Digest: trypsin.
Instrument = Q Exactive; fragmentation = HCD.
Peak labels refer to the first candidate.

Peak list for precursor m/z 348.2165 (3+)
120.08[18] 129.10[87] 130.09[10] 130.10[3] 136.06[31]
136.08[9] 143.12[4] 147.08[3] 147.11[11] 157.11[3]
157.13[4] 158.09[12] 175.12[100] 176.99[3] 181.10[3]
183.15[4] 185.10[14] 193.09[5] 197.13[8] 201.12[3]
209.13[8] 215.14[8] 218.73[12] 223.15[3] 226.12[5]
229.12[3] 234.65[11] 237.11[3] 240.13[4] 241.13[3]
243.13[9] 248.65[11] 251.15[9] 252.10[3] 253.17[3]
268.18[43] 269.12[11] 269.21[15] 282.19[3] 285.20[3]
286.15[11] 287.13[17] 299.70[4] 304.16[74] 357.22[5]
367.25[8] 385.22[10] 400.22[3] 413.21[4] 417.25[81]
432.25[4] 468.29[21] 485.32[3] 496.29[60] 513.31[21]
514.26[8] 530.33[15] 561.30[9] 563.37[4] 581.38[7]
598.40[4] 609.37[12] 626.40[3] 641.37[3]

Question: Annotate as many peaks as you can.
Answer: {"157.11": "y(1)-H2O", "158.09": "y(1)-NH3", "175.12": "y(1)", "201.12": "int VE-CO", "209.13": "y(3)(2+)", "215.14": "int EI-CO", "229.12": "int VE", "243.13": "int EI", "248.65": "b(4)-NH3(2+)", "268.18": "b(2)-NH3", "285.20": "b(2)", "286.15": "y(2)-H2O", "287.13": "y(2)-NH3", "304.16": "y(2)", "367.25": "b(3)-NH3", "385.22": "int RVE", "400.22": "y(3)-NH3", "417.25": "y(3)", "485.32": "a(4)", "496.29": "b(4)-NH3", "513.31": "b(4)", "530.33": "y(4)", "598.40": "a(5)", "609.37": "b(5)-NH3", "626.40": "b(5)"}

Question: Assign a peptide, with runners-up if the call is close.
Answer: KRVEIIER
Probability correct: 0.99